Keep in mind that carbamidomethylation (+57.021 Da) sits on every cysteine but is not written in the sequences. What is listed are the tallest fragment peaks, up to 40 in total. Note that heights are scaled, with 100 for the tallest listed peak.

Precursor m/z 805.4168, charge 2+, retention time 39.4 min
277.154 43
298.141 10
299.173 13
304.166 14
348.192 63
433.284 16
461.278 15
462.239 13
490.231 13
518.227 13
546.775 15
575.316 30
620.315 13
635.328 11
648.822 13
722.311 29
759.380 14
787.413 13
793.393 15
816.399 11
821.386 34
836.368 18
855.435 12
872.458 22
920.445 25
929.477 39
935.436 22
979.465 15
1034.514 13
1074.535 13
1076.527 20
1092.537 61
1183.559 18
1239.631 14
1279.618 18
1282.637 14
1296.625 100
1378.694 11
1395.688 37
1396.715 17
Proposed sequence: LYAINPEAGYFGVVP
Conf.: confident
Other contenders: none found
Modifications: none
Calculated mass: 1608.8188 Da
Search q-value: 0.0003
Protein match: Phosphoenolpyruvate carboxykinase [GTP] (pckG, Q1DCV2)
Observed mass: 1608.819 Da
Residues the ladder does not order: L1-Y2, P6-A8, F11-G12, V14-P15
Peak identities:
1296.625  b(12)
348.192  b(3)
1092.537  b(10)
277.154  b(2)
929.477  b(9)
1395.688  b(13)
575.316  b(5)
920.445  y(9)-H2O
872.458  b(8)
1279.618  b(12)-NH3
433.284  a(4)
461.278  b(4)
304.166  internal FGV
1074.535  b(10)-H2O
518.227  internal PEAGY
299.173  internal AIN
855.435  b(8)-NH3
1378.694  b(13)-NH3
298.141  internal PEA

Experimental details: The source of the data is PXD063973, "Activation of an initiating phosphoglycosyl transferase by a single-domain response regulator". Source species: Myxococcus xanthus DK 1622. Experimental condition: strain: DK1622 background; material: cells. For digestion, trypsin was used. How were the spectra acquired? On Orbitrap Exploris 480, using HCD.